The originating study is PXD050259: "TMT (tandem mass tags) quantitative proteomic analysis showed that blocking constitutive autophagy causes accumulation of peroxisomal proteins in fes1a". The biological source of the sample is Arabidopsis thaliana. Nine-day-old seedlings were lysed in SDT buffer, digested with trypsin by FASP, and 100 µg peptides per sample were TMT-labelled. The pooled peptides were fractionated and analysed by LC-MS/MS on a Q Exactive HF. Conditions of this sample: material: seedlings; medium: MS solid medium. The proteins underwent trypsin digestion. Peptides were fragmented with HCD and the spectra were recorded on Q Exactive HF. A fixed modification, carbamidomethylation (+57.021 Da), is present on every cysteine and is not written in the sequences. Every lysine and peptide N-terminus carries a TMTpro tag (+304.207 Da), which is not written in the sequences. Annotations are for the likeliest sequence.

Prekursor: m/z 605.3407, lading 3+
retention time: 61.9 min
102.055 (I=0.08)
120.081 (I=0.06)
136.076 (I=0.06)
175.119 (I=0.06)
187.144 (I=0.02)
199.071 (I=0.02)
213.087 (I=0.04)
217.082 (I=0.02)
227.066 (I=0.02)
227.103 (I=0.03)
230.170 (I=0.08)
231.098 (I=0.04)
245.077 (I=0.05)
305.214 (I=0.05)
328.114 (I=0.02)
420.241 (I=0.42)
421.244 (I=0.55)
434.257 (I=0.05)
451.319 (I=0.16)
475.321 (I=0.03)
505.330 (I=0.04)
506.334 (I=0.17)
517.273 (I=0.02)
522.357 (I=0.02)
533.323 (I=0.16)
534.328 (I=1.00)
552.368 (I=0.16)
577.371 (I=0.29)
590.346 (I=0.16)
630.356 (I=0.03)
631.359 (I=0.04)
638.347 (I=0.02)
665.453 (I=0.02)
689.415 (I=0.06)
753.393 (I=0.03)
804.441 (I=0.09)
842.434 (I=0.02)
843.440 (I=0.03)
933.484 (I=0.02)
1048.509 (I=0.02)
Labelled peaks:
451.319,y1 +K
552.368,y2 +T
665.453,y3 +L
475.321,b2 +GL
590.346,b3 +D
689.415,b4 +V
804.441,b5 +D
933.484,b6 +E
1048.509,b7 +D
102.055,immonium E
305.214,tag ion
What it could be:
- GLDVDEDTLTK, 99%
Modified residues: only the fixed ones
Molecular formula: C66[13C]14H134N14[15N]4O28
Calculated monoisotopic mass: 1812.9966 Da
Mass error: +2.0 ppm
Backbone bonds with an ion: 9 of 10
Observed mass: 1813.000 Da
Order taken from the database: G1-L2
Likely co-fragmented peptide: EFGNESPDLGLGDR, 3+, precursor 603.97. Ions: y1 175.119, y5 517.273, y6 630.356, b3 638.347, y8 842.434